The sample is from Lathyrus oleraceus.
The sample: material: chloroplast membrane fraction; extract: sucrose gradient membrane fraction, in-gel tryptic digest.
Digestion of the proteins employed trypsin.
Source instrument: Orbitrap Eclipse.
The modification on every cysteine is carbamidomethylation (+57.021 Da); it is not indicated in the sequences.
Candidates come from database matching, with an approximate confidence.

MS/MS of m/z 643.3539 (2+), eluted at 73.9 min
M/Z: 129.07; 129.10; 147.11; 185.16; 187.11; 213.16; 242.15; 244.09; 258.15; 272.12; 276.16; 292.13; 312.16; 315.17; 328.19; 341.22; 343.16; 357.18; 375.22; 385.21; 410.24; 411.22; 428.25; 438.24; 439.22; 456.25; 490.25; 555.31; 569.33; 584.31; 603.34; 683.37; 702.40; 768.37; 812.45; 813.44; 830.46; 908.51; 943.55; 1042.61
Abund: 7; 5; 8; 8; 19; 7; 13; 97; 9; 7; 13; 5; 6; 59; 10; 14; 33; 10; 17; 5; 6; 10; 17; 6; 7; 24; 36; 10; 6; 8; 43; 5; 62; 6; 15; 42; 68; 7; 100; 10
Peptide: AGDVLQVIDVEK (very high)
Elemental formula: C56H96N14O20
Precursor mass error: +0.6 ppm
Bonds covered: 10 of 11
Taxon: Pisum sativum
Neutral mass: 1284.693 Da
Residues the ladder does not order: A1-G2
What each peak is: 129.07 is b2, 129.10 is y1-H2O, 147.11 is y1, 185.16 is VL-CO internal, 213.16 is VL internal, 242.15 is LQ internal, 244.09 is b3, 258.15 is y2-H2O, 272.12 is GDV internal, 276.16 is y2, 315.17 is a4, 328.19 is DVL internal, 341.22 is VLQ internal, 343.16 is b4, 375.22 is y3, 385.21 is GDVL internal, 428.25 is a5, 438.24 is b5-H2O, 456.25 is b5, 490.25 is y4, 584.31 is b6, 603.34 is y5, 683.37 is b7, 702.40 is y6, 812.45 is y7-H2O, 813.44 is y7-NH3, 830.46 is y7, 943.55 is y8, 1042.61 is y9